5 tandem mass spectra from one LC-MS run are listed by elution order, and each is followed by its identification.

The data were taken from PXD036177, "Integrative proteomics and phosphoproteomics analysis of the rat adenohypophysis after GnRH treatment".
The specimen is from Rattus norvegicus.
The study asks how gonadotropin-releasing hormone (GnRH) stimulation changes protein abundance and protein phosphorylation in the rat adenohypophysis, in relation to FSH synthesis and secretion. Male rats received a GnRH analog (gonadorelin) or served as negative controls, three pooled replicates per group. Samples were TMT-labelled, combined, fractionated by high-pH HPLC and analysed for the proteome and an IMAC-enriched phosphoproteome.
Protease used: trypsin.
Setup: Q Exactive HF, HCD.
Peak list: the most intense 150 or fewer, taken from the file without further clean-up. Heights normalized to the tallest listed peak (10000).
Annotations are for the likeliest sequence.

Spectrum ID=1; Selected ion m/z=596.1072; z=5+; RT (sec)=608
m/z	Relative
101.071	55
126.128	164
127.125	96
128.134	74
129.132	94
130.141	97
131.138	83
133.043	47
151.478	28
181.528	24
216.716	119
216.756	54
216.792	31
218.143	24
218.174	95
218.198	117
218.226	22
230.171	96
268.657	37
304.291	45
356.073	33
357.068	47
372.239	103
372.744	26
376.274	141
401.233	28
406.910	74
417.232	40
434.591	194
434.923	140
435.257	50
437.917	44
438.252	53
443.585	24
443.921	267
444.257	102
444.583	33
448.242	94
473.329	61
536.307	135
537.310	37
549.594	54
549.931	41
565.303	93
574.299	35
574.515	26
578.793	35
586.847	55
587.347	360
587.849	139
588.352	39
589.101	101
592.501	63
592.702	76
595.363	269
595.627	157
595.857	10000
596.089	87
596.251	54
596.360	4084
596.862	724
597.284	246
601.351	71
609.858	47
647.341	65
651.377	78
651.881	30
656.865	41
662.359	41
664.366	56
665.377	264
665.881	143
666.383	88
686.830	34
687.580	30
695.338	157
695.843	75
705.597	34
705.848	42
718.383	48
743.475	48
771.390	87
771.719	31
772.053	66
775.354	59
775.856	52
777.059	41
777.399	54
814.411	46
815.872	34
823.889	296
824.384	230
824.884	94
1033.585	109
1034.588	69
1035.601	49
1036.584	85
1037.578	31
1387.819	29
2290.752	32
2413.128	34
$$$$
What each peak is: 376.274 is y1 +K[+229.1629]; 536.307 is y2 +C[+57.0215]; 268.657 is y2^2; 664.366 is y3 +Q; 574.299 is y7^2; 695.338 is y9^2 +NQ; 775.354 is y10^2 +C[+57.0215]; 823.889 is y11^2 +P; 549.594 is y11^3; 601.351 is b6^2; 401.233 is b6^3; 665.377 is b7^2 +Q; 443.921 is b7^3; 662.359 is b12^3; 771.390 is b15^3 +PDD; 647.341 is y3-NH3; 686.830 is y9-NH3^2; 656.865 is b7-NH3^2; 592.501 is prec-NH3^5; 101.071 is Imm-Q; 133.043 is Imm-C(cam); 230.171 is intact tag; 126.128 is reporter; 127.125 is reporter; 128.134 is reporter; 129.132 is reporter; 130.141 is reporter; 131.138 is reporter; 444.257 is b7^3 M+1; 537.310 is y2 M+1; 549.931 is y11^3 M+1; 592.702 is prec-NH3^5 M+1; 665.881 is b7^2 M+1; 666.383 is b7^2 M+2; 695.843 is y9^2 M+1; 771.719 is b15^3 M+1; 772.053 is b15^3 M+2; 775.856 is y10^2 M+1; 824.384 is y11^2 M+1; 824.884 is y11^2 M+2
Suggested sequence: [+229.1629]-K[+229.1629]RPC[+57.0215]NSQPC[+57.0215]NQRPDDQC[+57.0215]K[+229.1629] with an M+1 precursor
Probability: 0.99

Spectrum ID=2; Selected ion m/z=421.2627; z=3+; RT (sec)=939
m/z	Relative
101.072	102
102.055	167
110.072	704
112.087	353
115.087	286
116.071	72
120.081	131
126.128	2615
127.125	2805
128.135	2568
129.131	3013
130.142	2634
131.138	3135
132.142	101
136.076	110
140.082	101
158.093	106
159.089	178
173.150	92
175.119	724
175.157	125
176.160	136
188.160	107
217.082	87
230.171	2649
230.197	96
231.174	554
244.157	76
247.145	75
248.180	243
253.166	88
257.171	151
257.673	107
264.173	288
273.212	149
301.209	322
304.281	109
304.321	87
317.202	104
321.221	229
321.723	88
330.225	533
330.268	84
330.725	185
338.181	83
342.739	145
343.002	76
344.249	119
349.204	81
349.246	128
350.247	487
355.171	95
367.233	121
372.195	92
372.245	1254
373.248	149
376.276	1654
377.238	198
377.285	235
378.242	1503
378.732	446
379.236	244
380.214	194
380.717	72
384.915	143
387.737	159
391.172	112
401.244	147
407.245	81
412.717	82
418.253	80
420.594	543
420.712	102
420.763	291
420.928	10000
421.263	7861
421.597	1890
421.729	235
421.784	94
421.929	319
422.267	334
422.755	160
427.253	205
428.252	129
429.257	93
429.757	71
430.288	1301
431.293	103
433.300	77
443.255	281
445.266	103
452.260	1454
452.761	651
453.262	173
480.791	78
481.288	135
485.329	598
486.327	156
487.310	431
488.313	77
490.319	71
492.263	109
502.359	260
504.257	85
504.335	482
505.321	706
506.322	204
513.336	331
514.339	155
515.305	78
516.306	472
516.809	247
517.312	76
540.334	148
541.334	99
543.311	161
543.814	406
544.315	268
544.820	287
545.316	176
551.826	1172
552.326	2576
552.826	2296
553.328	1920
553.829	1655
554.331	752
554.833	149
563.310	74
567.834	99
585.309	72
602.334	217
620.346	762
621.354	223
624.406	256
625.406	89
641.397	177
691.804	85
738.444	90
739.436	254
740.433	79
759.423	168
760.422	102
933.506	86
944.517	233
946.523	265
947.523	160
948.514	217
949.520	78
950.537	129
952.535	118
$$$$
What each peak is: 376.276 is y1 +K[+229.1629]; 505.321 is y2 +E; 253.166 is y2^2; 620.346 is y3 +D; 445.266 is y5^2 +LR; 480.791 is y6^2 +A; 301.209 is b1 +[+229.1629]-A; 372.245 is b2 +A; 485.329 is b3 +L; 321.221 is b4^2 +R; 378.732 is b5^2 +D; 443.255 is b6^2 +E; 487.310 is y2-H2O; 244.157 is y2-H2O^2; 602.334 is y3-H2O; 759.423 is y4-NH3; 380.214 is y4-NH3^2; 624.406 is b4-NH3; 738.444 is b5-H2O; 739.436 is b5-NH3; 273.212 is a1; 344.249 is a2; 420.928 is prec^3; 102.055 is Imm-E; 112.087 is Imm-R-NH3; 230.171 is intact tag; 126.128 is reporter; 127.125 is reporter; 128.135 is reporter; 129.131 is reporter; 130.142 is reporter; 131.138 is reporter; 132.142 is reporter M+1; 231.174 is intact tag M+1; 321.723 is b4^2 M+1; 373.248 is b2 M+1; 379.236 is b5^2 M+1; 380.717 is y4-NH3^2 M+1; 421.263 is prec^3 M+1; 421.597 is prec^3 M+2; 421.929 is prec^3 M+3; 488.313 is y2-H2O M+1; 506.322 is y2 M+1; 621.354 is y3 M+1; 625.406 is b4-NH3 M+1; 740.433 is b5-NH3 M+1; 760.422 is y4-NH3 M+1
Suggested sequence: [+229.1629]-AALRDEK[+229.1629] with an M+1 precursor
Probability: 0.98

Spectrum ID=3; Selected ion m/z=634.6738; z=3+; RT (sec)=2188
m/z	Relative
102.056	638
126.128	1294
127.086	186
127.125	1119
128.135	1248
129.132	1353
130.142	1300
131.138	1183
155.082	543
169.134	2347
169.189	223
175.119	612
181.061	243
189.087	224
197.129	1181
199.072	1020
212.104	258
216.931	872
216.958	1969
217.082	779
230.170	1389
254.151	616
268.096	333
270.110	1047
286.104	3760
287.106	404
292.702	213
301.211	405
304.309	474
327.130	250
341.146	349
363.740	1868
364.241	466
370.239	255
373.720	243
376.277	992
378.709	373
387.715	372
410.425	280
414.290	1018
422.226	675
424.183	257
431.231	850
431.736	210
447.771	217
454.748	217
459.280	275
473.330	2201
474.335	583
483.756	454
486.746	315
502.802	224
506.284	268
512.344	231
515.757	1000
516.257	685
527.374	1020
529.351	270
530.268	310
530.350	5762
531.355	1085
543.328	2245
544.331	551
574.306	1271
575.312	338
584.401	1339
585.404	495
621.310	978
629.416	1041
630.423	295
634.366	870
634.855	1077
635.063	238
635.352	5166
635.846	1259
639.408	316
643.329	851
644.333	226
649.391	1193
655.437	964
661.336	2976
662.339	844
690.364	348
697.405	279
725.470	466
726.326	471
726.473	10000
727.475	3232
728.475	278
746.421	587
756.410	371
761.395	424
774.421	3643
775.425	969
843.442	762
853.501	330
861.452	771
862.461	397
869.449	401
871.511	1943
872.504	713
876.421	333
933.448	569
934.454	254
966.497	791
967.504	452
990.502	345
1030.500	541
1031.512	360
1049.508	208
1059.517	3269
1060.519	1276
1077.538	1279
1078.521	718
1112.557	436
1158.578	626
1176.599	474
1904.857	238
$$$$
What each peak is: 175.119 is y1 +R; 543.328 is y5; 690.364 is y6 +M[+15.9949]; 761.395 is y7 +A; 876.421 is y8 +D; 933.448 is y9 +G; 1030.500 is y10 +P; 515.757 is y10^2; 301.211 is b1 +[+229.1629]-A; 414.290 is b2 +L; 527.374 is b3 +I; 584.401 is b4 +G; 655.437 is b5 +A; 871.511 is b7 +TD; 697.405 is y7-CH4SO; 869.449 is y9-CH4SO; 966.497 is y10-CH4SO; 483.756 is y10-CH4SO^2; 853.501 is b7-H2O; 230.170 is intact tag; 126.128 is reporter; 127.125 is reporter; 128.135 is reporter; 129.132 is reporter; 130.142 is reporter; 131.138 is reporter; 516.257 is y10^2 M+1; 544.331 is y5 M+1; 585.404 is b4 M+1; 934.454 is y9 M+1; 967.504 is y10-CH4SO M+1; 1031.512 is y10 M+1
Suggested sequence: [+229.1629]-ALIGATDPGDAM[+15.9949]PGTIR with an M+1 precursor
Probability: 0.98

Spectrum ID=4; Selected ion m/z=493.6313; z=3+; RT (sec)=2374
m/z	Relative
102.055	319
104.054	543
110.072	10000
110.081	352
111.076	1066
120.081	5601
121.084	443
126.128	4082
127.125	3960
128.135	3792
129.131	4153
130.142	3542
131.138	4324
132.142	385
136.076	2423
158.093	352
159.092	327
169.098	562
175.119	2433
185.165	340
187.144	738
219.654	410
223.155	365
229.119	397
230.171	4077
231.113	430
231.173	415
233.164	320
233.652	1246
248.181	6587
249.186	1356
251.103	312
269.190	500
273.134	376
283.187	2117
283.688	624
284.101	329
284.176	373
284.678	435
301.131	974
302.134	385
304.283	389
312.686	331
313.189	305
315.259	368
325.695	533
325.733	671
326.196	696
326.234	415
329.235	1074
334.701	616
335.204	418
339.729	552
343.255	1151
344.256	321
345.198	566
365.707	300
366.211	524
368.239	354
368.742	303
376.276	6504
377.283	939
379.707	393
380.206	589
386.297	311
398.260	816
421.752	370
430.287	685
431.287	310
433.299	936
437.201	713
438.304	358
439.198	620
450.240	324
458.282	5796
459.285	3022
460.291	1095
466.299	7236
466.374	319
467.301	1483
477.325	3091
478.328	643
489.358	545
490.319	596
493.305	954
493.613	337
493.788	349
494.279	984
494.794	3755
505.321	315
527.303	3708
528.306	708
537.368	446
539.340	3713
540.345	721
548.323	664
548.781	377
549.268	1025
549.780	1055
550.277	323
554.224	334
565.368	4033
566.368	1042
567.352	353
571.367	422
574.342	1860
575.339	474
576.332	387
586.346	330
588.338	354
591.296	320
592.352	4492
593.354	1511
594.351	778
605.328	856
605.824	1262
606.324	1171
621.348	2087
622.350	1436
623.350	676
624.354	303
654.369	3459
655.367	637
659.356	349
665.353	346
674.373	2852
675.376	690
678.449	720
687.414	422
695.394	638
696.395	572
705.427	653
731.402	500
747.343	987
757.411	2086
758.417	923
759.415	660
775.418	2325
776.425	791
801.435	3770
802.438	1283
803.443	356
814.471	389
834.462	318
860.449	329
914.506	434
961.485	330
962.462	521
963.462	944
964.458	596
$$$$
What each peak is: 376.276 is y1 +K[+229.1629]; 539.340 is y2 +Y; 654.369 is y3 +N[+0.9840]; 801.435 is y4 +F; 329.235 is b1 +[+229.1629]-V; 466.299 is b2 +H; 233.652 is b2^2; 565.368 is b3 +V; 283.187 is b3^2; 678.449 is b4 +I; 339.729 is b4^2; 438.304 is a2; 537.368 is a3; 110.072 is Imm-H; 120.081 is Imm-F; 136.076 is Imm-Y; 230.171 is intact tag; 126.128 is reporter; 127.125 is reporter; 128.135 is reporter; 129.131 is reporter; 130.142 is reporter; 131.138 is reporter; 111.076 is Imm-H M+1; 121.084 is Imm-F M+1; 132.142 is reporter M+1; 231.173 is intact tag M+1; 283.688 is b3^2 M+1; 377.283 is y1 M+1; 467.301 is b2 M+1; 540.345 is y2 M+1; 566.368 is b3 M+1; 655.367 is y3 M+1; 802.438 is y4 M+1; 803.443 is y4 M+2
Suggested sequence: [+229.1629]-VHVIFN[+0.9840]YK[+229.1629]
Probability: 0.99

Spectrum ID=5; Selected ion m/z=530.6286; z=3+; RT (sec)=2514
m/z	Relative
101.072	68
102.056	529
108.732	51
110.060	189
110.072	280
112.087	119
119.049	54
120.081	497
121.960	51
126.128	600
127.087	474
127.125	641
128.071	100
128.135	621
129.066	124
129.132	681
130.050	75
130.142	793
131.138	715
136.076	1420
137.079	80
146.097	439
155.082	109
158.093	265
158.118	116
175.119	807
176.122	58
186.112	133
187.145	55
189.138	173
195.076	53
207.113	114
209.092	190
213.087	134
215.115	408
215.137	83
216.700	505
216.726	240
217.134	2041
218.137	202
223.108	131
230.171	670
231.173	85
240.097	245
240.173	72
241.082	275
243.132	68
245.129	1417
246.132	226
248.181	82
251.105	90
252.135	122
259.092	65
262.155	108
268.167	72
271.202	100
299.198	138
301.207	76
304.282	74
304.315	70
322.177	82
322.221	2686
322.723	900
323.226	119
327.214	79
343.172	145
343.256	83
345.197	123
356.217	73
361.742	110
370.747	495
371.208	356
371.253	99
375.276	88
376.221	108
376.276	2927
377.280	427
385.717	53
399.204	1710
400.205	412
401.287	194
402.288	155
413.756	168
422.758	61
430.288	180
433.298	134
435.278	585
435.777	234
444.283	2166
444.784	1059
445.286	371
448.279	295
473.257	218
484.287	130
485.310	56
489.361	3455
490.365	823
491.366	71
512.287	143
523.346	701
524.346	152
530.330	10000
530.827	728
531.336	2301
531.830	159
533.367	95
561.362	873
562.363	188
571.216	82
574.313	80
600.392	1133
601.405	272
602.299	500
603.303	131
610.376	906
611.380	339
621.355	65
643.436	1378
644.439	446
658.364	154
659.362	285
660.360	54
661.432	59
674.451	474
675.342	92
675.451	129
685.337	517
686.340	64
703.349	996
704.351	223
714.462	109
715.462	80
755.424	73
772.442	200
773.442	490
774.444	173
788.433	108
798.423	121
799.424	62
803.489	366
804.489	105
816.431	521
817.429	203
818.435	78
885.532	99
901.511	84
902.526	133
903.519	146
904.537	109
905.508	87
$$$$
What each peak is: 376.276 is y1 +K[+229.1629]; 523.346 is y2 +F; 610.376 is y3 +S; 773.442 is y4 +Y; 345.197 is b1 +[+229.1629]-D; 473.257 is b3 +GA; 602.299 is b4 +E; 703.349 is b5 +T; 816.431 is b6 +L; 755.424 is y4-H2O; 685.337 is b5-H2O; 798.423 is b6-H2O; 788.433 is a6; 102.056 is Imm-E; 120.081 is Imm-F; 136.076 is Imm-Y; 230.171 is intact tag; 126.128 is reporter; 127.125 is reporter; 128.135 is reporter; 129.132 is reporter; 130.142 is reporter; 131.138 is reporter; 137.079 is Imm-Y M+1; 231.173 is intact tag M+1; 377.280 is y1 M+1; 524.346 is y2 M+1; 603.303 is b4 M+1; 611.380 is y3 M+1; 686.340 is b5-H2O M+1; 704.351 is b5 M+1; 774.444 is y4 M+1; 799.424 is b6-H2O M+1; 817.429 is b6 M+1; 818.435 is b6 M+2
Suggested sequence: [+229.1629]-DGAETLYSFK[+229.1629] with an M+1 precursor
Probability: 0.99